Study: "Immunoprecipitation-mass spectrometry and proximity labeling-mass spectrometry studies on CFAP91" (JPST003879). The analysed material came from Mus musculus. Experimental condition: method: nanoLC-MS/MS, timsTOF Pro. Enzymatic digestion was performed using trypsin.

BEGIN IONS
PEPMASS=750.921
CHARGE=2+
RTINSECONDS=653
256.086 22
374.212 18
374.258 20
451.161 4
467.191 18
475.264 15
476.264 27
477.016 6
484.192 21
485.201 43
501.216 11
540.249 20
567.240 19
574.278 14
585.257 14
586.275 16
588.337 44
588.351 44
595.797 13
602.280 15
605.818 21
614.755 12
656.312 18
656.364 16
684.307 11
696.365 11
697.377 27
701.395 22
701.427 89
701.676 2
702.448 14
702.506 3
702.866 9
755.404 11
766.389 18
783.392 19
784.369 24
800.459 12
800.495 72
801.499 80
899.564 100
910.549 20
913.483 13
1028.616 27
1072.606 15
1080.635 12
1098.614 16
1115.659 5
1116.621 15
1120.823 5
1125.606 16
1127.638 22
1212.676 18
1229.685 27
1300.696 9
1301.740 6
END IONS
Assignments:
ion	m/z
y4	374.212
y5	475.264
b6-NH3	585.257
y6	588.351
b6	602.280
b7-NH3	684.307
y14²⁺	701.395
y7	701.427
b8-NH3	783.392
y8	800.495
y9	899.564
b9	913.483
y10	1028.616
y11-NH3	1098.614
y11	1115.659
b11	1127.638
y12-NH3	1212.676
y12	1229.685
Candidate sequences:
* VTANSEVVIITAGAR (near certain, 99%)
Monoisotopic mass: 1499.8308 Da
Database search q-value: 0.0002